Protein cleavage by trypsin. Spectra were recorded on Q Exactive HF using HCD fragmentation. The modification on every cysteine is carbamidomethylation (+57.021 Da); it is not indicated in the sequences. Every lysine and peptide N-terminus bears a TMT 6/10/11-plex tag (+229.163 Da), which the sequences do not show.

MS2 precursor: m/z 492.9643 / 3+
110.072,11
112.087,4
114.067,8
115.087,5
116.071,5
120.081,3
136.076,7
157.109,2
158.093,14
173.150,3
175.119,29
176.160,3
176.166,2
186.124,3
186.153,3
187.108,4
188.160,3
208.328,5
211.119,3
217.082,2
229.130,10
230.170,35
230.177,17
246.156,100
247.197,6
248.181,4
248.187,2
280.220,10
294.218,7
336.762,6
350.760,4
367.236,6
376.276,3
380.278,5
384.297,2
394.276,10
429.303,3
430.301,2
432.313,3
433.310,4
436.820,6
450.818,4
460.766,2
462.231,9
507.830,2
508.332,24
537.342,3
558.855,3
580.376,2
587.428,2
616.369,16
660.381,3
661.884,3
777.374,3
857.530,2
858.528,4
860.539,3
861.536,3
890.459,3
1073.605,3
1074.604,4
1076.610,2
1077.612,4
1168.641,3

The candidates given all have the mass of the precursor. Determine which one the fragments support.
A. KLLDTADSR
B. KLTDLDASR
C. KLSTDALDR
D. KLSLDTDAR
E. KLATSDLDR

Candidate D.

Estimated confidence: 99%
What each peak is: imm(R-NH3) at 112.087; y1-H2O at 157.109; y1-NH3 at 158.093; y1 at 175.119; int(DT) at 217.082; y2-NH3 at 229.130; intact tag at 230.170; y2 at 246.156; b1++ at 294.218; b2++ at 350.760; b3++ at 394.276; b4++ at 450.818; y4 at 462.231; b5++ at 508.332; b6++ at 558.855; b1 at 587.428; b7++ at 616.369; y7 at 777.374; y8 at 890.459